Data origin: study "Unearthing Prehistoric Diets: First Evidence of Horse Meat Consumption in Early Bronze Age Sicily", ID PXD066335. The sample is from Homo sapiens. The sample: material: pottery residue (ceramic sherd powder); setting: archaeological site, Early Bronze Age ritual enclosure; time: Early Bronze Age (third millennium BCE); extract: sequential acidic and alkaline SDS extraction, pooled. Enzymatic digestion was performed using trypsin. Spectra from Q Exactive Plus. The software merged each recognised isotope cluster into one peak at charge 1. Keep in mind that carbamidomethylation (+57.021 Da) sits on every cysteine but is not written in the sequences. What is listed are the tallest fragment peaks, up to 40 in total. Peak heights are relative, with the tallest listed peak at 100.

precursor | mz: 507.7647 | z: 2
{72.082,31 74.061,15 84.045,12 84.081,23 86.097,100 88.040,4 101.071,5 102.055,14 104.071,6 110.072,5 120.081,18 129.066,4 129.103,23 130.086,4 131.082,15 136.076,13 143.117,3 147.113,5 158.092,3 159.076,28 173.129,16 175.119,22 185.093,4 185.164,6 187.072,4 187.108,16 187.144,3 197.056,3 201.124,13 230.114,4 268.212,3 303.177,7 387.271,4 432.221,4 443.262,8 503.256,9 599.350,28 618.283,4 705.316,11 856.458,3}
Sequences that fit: unassigned